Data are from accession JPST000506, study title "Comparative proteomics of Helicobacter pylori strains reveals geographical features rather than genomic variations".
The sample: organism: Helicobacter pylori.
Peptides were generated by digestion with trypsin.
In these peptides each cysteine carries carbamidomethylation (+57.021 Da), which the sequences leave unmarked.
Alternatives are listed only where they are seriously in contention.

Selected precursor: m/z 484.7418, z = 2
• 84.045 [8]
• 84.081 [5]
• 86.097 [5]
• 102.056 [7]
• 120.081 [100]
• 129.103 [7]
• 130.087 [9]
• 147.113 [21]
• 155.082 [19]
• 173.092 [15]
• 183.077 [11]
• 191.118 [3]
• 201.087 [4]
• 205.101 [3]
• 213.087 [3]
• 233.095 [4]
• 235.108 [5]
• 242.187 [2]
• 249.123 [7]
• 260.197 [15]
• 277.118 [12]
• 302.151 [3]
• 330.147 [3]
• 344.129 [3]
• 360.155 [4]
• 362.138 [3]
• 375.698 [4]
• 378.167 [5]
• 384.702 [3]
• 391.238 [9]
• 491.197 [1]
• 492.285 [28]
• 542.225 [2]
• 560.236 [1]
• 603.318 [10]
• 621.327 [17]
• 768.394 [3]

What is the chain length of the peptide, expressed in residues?
Peptide length = 8 residues.

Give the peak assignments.
120.08: Imm-F | 492.29: y4 | 147.11: y1 | 621.33: y5 | 260.20: y2 | 173.09: a2 | 277.12: internal FE | 183.08: b2-H2O | 603.32: y5-H2O | 130.09: y1-NH3 | 391.24: y3 | 84.05: Imm-E-H2O | 102.06: a1 | 129.10: y1-H2O | 249.12: internal FE-CO | 84.08: Imm-K-NH3 | 378.17: internal FET | 86.10: Imm-L/I | 233.10: internal TM | 360.16: internal FET-H2O | 201.09: b2 | 375.70: y6-H2O(2+) | 768.39: y6 | 205.10: internal TM-CO | 362.14: internal ETM | 384.70: y6(2+) | 344.13: internal ETM-H2O | 330.15: b3-H2O | 242.19: y2-H2O | 560.24: b5-H2O

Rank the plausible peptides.
* EAFETMLK, probability 0.99

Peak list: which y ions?
y1, y2, y3, y4, y5 and y6.

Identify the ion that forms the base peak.
At m/z 120.081: Imm-F, corresponding to the immonium ion of phenylalanine.

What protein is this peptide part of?
Sodium/proline symporter (putP, A0ABD7CB67, Helicobacter pylori), residues 482 to 489 (other genes whose proteins hold it: 16).